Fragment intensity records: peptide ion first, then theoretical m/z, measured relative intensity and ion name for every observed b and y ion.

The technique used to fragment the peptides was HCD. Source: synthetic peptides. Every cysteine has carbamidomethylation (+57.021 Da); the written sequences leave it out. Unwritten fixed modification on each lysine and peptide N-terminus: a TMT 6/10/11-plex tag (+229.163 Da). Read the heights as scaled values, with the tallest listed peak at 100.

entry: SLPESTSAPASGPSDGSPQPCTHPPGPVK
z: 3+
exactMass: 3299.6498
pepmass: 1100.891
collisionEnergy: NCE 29
317.202 (3) <b1>
376.276 (4) <y1>
412.266 (11) <y6²⁺>
430.286 (8) <b2>
480.795 (2) <y7²⁺>
572.397 (2) <y3>
629.418 (4) <y4>
656.382 (2) <b4>
659.861 (10) <y10²⁺>
726.471 (7) <y5>
743.414 (2) <b5>
772.416 (9) <y12²⁺>
815.932 (1) <y13²⁺>
823.524 (34) <y6>
844.461 (11) <b6>
901.956 (1) <y15²⁺>
931.493 (4) <b7>
960.583 (2) <y7>
1002.531 (14) <b8>
1022.510 (3) <y18²⁺>
1066.026 (1) <y19²⁺>
1101.544 (100) <y20²⁺>
1150.071 (8) <y21²⁺>
1170.620 (4) <b10>
1185.589 (1) <y22²⁺>
1229.105 (1) <y23²⁺>
1239.574 (6) <b23²⁺>
1257.652 (4) <b11>
1314.674 (3) <b12>
1318.714 (7) <y10>
1543.825 (2) <y12>
1613.786 (5) <b15>
1687.879 (1) <y14>
1757.839 (3) <b17>
1982.950 (2) <b19>

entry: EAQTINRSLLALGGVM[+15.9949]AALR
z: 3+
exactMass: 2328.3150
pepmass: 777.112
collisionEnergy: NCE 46
175.119 (100) <y1>
288.203 (9) <y2>
359.213 (43) <b1>
521.796 (12) <b7²⁺>
558.308 (40) <b3>
565.312 (8) <b8²⁺>
621.854 (21) <b9²⁺>
659.356 (48) <b4>
678.396 (37) <b10²⁺>
713.914 (43) <b11²⁺>
770.456 (15) <b12²⁺>
772.440 (27) <b5>
798.967 (24) <b13²⁺>
827.478 (47) <b14²⁺>
877.012 (8) <b15²⁺>
886.483 (13) <b6>
903.508 (6) <y9>

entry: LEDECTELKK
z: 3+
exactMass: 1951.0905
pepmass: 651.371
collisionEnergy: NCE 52
343.254 (74) <b1>
367.270 (3) <y2²⁺>
376.276 (83) <y1>
423.812 (3) <y3²⁺>
472.297 (47) <b2>
587.324 (100) <b3>
716.366 (27) <b4>
733.534 (6) <y2>
846.618 (3) <y3>
876.397 (14) <b5>
977.445 (6) <b6>
1106.487 (7) <b7>

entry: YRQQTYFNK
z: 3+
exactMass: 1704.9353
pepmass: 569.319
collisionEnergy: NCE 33
275.171 (20) <b2²⁺>
319.197 (7) <y3²⁺>
339.200 (24) <b3²⁺>
376.276 (46) <y1>
393.234 (6) <b1>
400.729 (3) <y4²⁺>
403.230 (15) <b4²⁺>
453.753 (31) <b5²⁺>
490.319 (100) <y2>
535.285 (42) <b6²⁺>
549.335 (11) <b2>
608.819 (23) <b7²⁺>
637.387 (96) <y3>
657.362 (7) <y8²⁺>
665.841 (24) <b8²⁺>
677.393 (7) <b3>
800.450 (32) <y4>
805.452 (3) <b4>
901.498 (14) <y5>
906.500 (3) <b5>
1029.557 (3) <y6>
1069.563 (4) <b6>
1157.615 (3) <y7>
1216.631 (3) <b7>
1330.674 (3) <b8>

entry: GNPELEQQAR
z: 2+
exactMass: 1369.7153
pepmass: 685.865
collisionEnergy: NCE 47
175.119 (77) <y1>
246.156 (16) <y2>
287.192 (51) <b1>
374.215 (8) <y3>
401.235 (100) <b2>
498.287 (9) <b3>
502.273 (27) <y4>
627.330 (71) <b4>
631.316 (6) <y5>
740.414 (16) <b5>
744.400 (14) <y6>
869.457 (14) <b6>
873.442 (3) <y7>
970.495 (11) <y8>
997.515 (3) <b7>
1084.538 (2) <y9>

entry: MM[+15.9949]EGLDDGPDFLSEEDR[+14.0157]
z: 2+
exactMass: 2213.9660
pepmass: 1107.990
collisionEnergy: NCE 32
189.135 (53) <y1>
304.162 (16) <y2>
361.211 (29) <b1>
433.204 (13) <y3>
508.246 (6) <b2>
637.289 (13) <b3>
649.279 (9) <y5>
694.310 (4) <b4>
762.363 (7) <y6>
807.394 (4) <b5>
909.431 (47) <y7>
922.421 (20) <b6>
1037.448 (42) <b7>
1121.511 (6) <y9>
1178.532 (100) <y10>
1293.559 (28) <y11>
1306.549 (14) <b10>
1408.586 (7) <y12>
1453.618 (5) <b11>
1578.692 (8) <y14>
1707.734 (5) <y15>
1854.770 (5) <y16>

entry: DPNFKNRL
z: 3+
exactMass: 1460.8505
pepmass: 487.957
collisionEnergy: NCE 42
132.102 (1) <y1>
288.203 (2) <y2>
345.197 (100) <b1>
402.246 (3) <y3>
442.250 (6) <b2>
453.790 (1) <y5²⁺>
510.811 (1) <y6²⁺>
530.813 (6) <b5²⁺>
556.293 (12) <b3>
559.338 (33) <y7²⁺>
587.835 (5) <b6²⁺>
703.361 (2) <b4>

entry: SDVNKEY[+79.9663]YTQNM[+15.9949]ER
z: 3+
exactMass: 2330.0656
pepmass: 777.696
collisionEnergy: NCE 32
175.119 (85) <y1>
304.162 (15) <y2>
317.202 (18) <b1>
432.229 (100) <b2>
451.197 (7) <y3>
501.803 (33) <b5²⁺>
531.298 (18) <b3>
565.240 (9) <y4>
566.324 (59) <b6²⁺>
645.341 (12) <b4>
687.839 (33) <b7²⁺>
693.298 (6) <y5>
769.371 (38) <b8²⁺>
794.346 (8) <y6>
819.894 (13) <b9²⁺>
883.924 (16) <b10²⁺>
900.895 (6) <y11²⁺>
940.945 (13) <b11²⁺>
950.429 (20) <y12²⁺>
957.409 (5) <y7>
1014.463 (6) <b12²⁺>
1078.984 (19) <b13²⁺>
1200.439 (6) <y8>

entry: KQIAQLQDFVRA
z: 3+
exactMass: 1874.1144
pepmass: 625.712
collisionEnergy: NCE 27
246.156 (5) <y2>
294.218 (13) <b1²⁺>
345.224 (3) <y3>
358.247 (21) <b2²⁺>
414.789 (42) <b3²⁺>
450.308 (34) <b4²⁺>
492.293 (67) <y4>
514.337 (43) <b5²⁺>
570.879 (28) <b6²⁺>
634.908 (15) <b7²⁺>
692.422 (100) <b8²⁺>
735.378 (11) <y6>
765.956 (16) <b9²⁺>
815.490 (8) <b10²⁺>
848.462 (9) <y7>
899.608 (2) <b4>

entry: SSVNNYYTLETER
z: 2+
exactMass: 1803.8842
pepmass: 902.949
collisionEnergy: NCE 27
175.119 (100) <y1>
304.162 (8) <y2>
317.202 (57) <b1>
404.234 (34) <b2>
405.209 (68) <y3>
503.303 (45) <b3>
534.252 (13) <y4>
617.346 (29) <b4>
647.336 (12) <y5>
731.389 (39) <b5>
748.384 (21) <y6>
911.447 (28) <y7>
1057.515 (30) <b7>
1074.510 (16) <y8>
1158.563 (20) <b8>
1188.553 (12) <y9>
1271.647 (15) <b9>
1302.596 (24) <y10>
1400.690 (26) <b10>
1401.664 (22) <y11>
1488.697 (19) <y12>
1501.737 (4) <b11>
1630.780 (16) <b12>

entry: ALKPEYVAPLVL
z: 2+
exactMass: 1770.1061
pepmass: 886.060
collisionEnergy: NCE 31
231.170 (6) <y2>
301.207 (2) <b1>
414.291 (2) <b2>
441.307 (15) <y4>
512.344 (3) <y5>
580.858 (19) <b6²⁺>
630.392 (39) <b7²⁺>
665.910 (100) <b8²⁺>
714.437 (18) <b9²⁺>
770.979 (59) <b10²⁺>
820.513 (23) <b11²⁺>
997.645 (2) <b5>
1160.708 (4) <b6>
1259.776 (9) <b7>
1330.813 (16) <b8>

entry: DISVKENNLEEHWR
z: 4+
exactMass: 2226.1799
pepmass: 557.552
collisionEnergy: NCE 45
175.119 (100) <y1>
249.632 (8) <y3²⁺>
345.197 (43) <b1>
361.198 (27) <y2>
458.281 (29) <b2>
498.257 (29) <y3>
501.323 (49) <b5²⁺>
545.313 (44) <b3>
565.845 (29) <b6²⁺>
622.866 (28) <b7²⁺>
627.300 (26) <y4>
644.382 (11) <b4>
679.888 (23) <b8²⁺>
736.430 (2) <b9²⁺>
756.342 (28) <y5>
869.426 (6) <y6>

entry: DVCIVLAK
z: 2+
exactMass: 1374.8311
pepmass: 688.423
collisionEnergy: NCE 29
345.197 (70) <b1>
376.276 (100) <y1>
444.266 (59) <b2>
447.313 (75) <y2>
560.397 (91) <y3>
604.296 (72) <b3>
659.465 (89) <y4>
717.380 (86) <b4>
772.549 (28) <y5>
816.449 (91) <b5>
929.533 (68) <b6>
932.580 (96) <y6>
1000.570 (61) <b7>
1031.648 (56) <y7>

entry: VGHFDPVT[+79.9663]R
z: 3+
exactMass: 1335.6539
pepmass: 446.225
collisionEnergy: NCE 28
175.119 (2) <y1>
262.163 (24) <b3²⁺>
335.697 (7) <b4²⁺>
386.260 (10) <b2>
393.211 (100) <b5²⁺>
441.737 (1) <b6²⁺>
523.319 (24) <b3>
552.254 (2) <y4>
785.414 (2) <b5>